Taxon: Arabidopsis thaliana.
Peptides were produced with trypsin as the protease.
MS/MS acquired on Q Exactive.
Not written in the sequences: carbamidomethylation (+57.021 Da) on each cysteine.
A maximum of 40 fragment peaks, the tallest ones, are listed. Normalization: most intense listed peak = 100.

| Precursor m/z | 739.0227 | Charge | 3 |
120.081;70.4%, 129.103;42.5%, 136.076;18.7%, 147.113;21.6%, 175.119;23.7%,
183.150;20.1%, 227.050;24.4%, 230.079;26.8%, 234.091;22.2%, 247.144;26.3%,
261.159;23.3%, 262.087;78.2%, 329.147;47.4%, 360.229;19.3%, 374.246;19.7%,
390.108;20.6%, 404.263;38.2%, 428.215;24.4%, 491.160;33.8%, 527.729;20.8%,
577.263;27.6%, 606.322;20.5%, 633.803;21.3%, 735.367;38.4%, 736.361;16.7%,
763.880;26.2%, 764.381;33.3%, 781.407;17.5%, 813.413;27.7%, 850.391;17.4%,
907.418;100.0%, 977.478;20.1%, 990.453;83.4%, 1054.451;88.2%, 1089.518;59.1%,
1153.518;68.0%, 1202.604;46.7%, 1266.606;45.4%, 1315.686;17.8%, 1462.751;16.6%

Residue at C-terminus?
R (arginine).

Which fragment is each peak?
120.081 immonium F, 175.119 y1, 230.079 internal ND, 234.091 a2, 247.144 internal VF, 261.159 internal FL, 262.087 b2, 329.147 internal NDV, 360.229 internal VFL, 374.246 internal FLL, 390.108 internal CND, 404.263 y3, 428.215 internal NDVV, 491.160 b4, 527.729 y9^2, 577.263 y10^2, 606.322 y5, 633.803 y11^2, 735.367 y6, 763.880 y13^2, 764.381 y13^2 iso1, 813.413 y14^2, 850.391 y7, 907.418 y8, 977.478 y17^2, 990.453 y9-CH4SO, 1054.451 y9, 1089.518 y10-CH4SO, 1153.518 y10, 1202.604 y11-CH4SO, 1266.606 y11, 1315.686 y12-CH4SO, 1462.751 y13-CH4SO

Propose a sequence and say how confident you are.
TCNDVVFLLVM(+15.99)GDESDKTR
Reliability: confident, 99%

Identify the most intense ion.
m/z 907.418: y8, the last 8 residues (GDESDKTR), charge 1+.

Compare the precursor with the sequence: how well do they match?
That is an error of +7.5 ppm, since the calculated m/z is 739.0172.